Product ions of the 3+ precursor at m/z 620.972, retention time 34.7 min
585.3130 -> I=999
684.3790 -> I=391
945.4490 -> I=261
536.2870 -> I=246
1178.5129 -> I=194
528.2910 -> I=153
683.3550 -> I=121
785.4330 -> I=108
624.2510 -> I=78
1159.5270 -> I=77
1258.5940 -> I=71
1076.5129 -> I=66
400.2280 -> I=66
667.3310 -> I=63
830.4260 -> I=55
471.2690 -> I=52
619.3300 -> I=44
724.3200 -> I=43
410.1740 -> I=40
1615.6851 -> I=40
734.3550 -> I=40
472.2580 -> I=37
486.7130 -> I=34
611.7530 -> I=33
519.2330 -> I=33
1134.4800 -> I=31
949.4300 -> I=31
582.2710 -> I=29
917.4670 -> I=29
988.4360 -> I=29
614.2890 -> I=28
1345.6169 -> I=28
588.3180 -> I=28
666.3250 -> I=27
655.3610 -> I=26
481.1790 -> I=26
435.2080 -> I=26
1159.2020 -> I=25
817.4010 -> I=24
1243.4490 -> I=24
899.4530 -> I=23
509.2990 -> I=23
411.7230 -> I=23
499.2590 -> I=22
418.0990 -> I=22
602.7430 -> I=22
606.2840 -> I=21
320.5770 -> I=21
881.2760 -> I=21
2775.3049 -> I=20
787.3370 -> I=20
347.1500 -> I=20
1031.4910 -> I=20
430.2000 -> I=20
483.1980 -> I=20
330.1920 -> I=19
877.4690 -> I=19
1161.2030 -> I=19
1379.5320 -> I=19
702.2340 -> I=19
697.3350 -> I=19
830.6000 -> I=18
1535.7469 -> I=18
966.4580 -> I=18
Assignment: PNPQVFFDMTVGGAPAGR, very strong
Mods: none
Elemental formula: C83H125N23O24S
Backbone bonds with an ion: 10 of 17
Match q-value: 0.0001
Fragment matches:
- y4, 400.2280
- internal FFD, 410.1740
- y5, 471.2690
- internal PQVF, 472.2580
- y6, 528.2910
- b5, 536.2870
- y7, 585.3130
- internal PQVFF, 619.3300
- a6, 655.3610
- b6-NH3, 666.3250
- b6, 683.3550
- y8, 684.3790
- internal PQVFFD, 734.3550
- y9, 785.4330
- b7, 830.4260
- y10-NH3, 899.4530
- b8, 945.4490
- y11, 1031.4910
- b10-H2O, 1159.5270
- b11-H2O, 1258.5940
- y15-NH3, 1535.7469

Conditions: Material from Phytophthora nicotianae was analysed. Sample conditions: material: zoospore flagella membrane fraction; time: zoospore stage; medium: V8 liquid medium, then 2% water agar for 7 days, zoospores released in water; extract: membrane-enriched (Mem-PER), SDS-PAGE gel band in-gel tryptic digest. The digestion used trypsin. Source instrument: timsTOF Pro.